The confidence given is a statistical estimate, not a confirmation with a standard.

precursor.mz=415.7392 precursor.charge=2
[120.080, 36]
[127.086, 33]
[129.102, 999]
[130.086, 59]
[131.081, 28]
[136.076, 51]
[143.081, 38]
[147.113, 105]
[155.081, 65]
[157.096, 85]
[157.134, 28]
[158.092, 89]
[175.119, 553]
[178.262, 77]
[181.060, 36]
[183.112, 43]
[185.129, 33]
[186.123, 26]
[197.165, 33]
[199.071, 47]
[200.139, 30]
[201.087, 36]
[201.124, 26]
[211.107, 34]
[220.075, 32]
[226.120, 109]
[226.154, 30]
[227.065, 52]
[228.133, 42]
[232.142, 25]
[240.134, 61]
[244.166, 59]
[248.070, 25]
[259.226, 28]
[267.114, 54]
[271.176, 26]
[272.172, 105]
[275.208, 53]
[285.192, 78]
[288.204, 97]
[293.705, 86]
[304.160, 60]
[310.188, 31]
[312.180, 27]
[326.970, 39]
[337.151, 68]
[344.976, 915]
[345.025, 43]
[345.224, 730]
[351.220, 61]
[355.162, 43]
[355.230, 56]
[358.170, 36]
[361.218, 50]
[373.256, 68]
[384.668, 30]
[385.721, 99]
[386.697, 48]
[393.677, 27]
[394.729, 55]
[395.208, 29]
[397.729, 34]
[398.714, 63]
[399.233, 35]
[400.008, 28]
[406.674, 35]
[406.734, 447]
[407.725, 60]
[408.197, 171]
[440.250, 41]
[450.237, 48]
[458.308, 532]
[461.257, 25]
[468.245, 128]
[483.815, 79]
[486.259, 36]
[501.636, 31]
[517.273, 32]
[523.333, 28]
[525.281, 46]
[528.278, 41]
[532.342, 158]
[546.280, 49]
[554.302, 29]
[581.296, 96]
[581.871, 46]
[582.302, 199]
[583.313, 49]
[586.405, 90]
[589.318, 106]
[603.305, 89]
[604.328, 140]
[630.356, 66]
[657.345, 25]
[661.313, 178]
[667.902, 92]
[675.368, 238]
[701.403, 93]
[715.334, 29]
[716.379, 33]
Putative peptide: EDKLGIR
How sure: 90%
Chemical formula: C35H63N11O12; Theoretical neutral mass: 829.4658 Da; Mass error: -2.3 ppm; Explained intensity: 31%; Cleavages seen: 6 of 6; Neutral mass: 829.464 Da
Peak labels: 345.224 y(3), 175.119 y(1), 458.308 y(4), 406.734 parent-H2O^2, 468.245 b(4)-H2O, 288.204 y(2), 586.405 y(5), 158.092 y(1)-NH3, 293.705 y(5)^2, 285.192 y(5)-NH3^2, 351.220 y(6)^2, 227.065 b(2)-H2O, 355.162 b(3)-H2O, 486.259 b(4), 271.176 y(2)-NH3

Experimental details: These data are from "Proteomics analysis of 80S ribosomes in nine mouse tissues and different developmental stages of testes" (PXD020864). The specimen is from Mus musculus. Sample details: material: liver; time: adult; extract: 80S ribosome (monosome) proteins. The sample was digested using trypsin. Instrument and fragmentation method: Orbitrap Fusion Lumos, HCD.